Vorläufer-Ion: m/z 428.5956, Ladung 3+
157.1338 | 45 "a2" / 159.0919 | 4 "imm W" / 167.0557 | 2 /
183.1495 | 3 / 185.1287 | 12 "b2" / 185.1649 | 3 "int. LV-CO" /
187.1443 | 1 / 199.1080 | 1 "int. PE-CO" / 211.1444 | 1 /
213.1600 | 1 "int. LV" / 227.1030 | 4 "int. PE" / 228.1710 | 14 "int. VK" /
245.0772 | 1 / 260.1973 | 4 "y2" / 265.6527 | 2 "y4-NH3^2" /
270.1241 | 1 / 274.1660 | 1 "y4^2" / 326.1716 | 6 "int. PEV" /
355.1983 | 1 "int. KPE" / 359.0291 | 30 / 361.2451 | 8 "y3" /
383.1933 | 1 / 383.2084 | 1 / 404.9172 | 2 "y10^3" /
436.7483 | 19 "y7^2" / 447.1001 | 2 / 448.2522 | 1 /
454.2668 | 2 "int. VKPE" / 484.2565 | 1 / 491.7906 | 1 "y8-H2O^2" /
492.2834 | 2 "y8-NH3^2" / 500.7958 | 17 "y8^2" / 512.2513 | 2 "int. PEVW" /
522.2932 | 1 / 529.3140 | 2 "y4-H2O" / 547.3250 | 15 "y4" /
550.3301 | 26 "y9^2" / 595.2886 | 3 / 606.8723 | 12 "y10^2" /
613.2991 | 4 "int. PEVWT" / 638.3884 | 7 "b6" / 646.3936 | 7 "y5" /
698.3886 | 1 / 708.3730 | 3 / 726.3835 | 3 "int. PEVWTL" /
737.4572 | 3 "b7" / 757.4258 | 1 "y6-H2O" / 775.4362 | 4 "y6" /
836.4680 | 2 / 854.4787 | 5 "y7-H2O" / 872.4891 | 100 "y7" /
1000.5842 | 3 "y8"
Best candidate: ALVKPEVWTLK
Est. probability: 0.99
Monoisotopic mass: 1282.7649 Da
Matched intensity: 86%
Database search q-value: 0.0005
Peptide ends: one end was not made by the enzyme
Stretches of unproven order: L10-K11

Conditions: Taxon: Homo sapiens. Sample conditions: treatment: in situ SDA crosslinking with UV; fraction: SEC fraction 10. The peptides result from digestion with trypsin. The instrument was Orbitrap Eclipse.